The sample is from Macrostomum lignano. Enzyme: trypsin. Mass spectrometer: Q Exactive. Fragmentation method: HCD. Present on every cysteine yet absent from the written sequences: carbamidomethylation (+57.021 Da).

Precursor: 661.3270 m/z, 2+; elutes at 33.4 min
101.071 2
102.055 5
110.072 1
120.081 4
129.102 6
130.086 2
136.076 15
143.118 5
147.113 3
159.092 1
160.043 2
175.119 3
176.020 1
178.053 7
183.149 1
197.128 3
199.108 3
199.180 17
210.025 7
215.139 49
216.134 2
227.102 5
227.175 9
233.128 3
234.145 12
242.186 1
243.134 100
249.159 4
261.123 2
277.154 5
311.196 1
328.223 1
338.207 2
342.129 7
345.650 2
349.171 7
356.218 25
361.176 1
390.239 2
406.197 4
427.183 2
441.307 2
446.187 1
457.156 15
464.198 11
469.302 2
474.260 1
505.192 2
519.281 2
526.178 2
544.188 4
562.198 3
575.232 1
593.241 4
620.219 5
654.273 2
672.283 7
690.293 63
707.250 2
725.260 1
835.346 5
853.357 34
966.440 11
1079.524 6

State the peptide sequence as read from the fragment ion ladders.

For precursor m/z 661.3270 and charge 2+: neutral mass 1320.639 Da.

y ladder, starting at 19.018 for water plus a proton, read from the C-terminus:
y1 147.113: +128.095 = K
y2 234.145: +87.032 = S
y3 349.171: +115.026 = D
y4 464.198: +115.027 = D
y5 593.241: +129.043 = E
y6 690.293: +97.052 = P
y7 853.357: +163.064 = Y
y8 966.440: +113.083 = L/I
y9 1079.524: +113.084 = L/I
Taking the last y ion from MH+ leaves 242.12 = tentatively E + L/I, or K + N, order unknown

Stepping through the b ions from the N-terminus, beginning from a proton (1.007):
b2 243.134: +242.127 = tentatively E + L/I, or K + N, order unknown
b3 356.218: +113.084 = L/I
b4 469.302: +113.084 = L/I

Sequence with mass gaps: (242.127 Da)LLYPEDDSK. I and L are not distinguished.

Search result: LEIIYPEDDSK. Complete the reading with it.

242.127: LE, 242.127 by calculation
Its calculated mass is 1320.645 Da, and the precursor gives 1320.639.

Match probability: 99%
Fragment annotation:
102.055	E immonium
129.102	y1-H2O
130.086	y1-NH3
136.076	Y immonium
147.113	y1
199.108	internal-PE-CO
199.180	internal-II-CO
215.139	a2
216.134	y2-H2O
227.102	internal-PE
227.175	internal-II
233.128	internal-YP-CO
234.145	y2
243.134	b2
249.159	internal-IY-CO
261.123	internal-YP
277.154	internal-IY
328.223	a3
338.207	b3-H2O
342.129	internal-PED
345.650	y6^2
349.171	y3
356.218	b3
390.239	internal-IIY
427.183	y7^2
441.307	a4
446.187	y4-H2O
457.156	internal-PEDD
464.198	y4
469.302	b4
505.192	internal-YPED
519.281	internal-EIIY
544.188	internal-PEDDS
575.232	y5-H2O
593.241	y5
672.283	y6-H2O
690.293	y6
835.346	y7-H2O
853.357	y7
966.440	y8
1079.524	y9